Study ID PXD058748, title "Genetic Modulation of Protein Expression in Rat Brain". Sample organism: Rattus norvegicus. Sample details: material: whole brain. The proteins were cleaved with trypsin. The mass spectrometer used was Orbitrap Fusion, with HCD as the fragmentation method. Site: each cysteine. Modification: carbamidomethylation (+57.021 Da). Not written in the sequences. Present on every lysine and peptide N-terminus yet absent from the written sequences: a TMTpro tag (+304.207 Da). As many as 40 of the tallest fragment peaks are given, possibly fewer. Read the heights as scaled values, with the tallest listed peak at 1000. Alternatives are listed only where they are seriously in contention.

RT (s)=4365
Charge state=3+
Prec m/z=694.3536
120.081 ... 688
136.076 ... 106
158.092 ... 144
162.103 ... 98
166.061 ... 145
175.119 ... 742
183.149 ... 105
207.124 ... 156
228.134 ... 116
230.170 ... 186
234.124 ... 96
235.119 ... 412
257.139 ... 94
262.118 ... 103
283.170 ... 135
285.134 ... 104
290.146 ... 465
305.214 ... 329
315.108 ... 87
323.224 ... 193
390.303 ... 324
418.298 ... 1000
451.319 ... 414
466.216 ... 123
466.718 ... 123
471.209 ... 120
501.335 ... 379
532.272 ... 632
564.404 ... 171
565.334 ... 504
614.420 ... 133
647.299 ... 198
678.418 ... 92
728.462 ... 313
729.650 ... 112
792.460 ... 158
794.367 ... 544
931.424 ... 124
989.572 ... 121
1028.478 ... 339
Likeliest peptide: IM[+15.9949]INFNPHFDLEDR (99%)
PTMs: oxidation on M2
Formula: C87[13C]7H142N22[15N]2O27S
Error: +0.8 ppm
Explained intensity: 82%
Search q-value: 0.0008
From protein: Neuropilin-1 (Nrp1, Q9QWJ9)
Protein's organism: Rattus norvegicus
Neutral mass: 2080.039 Da
Residues whose order the peaks leave open: F5-N6, L11-E12
Assignments:
| m/z | ion |
|---|---|
| 120.081 | F immonium |
| 158.092 | y1-NH3 |
| 175.119 | y1 |
| 207.124 | int(PH-CO) |
| 228.134 | int(IN) |
| 234.124 | int(NF-CO) |
| 235.119 | int(PH) |
| 257.139 | int(HF-CO) |
| 262.118 | int(NF) |
| 285.134 | int(HF) |
| 290.146 | y2 |
| 305.214 | cleaved tag |
| 390.303 | a1 |
| 418.298 | b1 |
| 466.216 | y7^2 |
| 466.718 | y7^2+i |
| 501.335 | b2-CH4SO |
| 532.272 | y4 |
| 565.334 | b2 |
| 614.420 | b3-CH4SO |
| 647.299 | y5 |
| 678.418 | b3 |
| 728.462 | b4-CH4SO |
| 792.460 | b4 |
| 794.367 | y6 |
| 931.424 | y7 |
| 989.572 | b6-CH4SO |
| 1028.478 | y8 |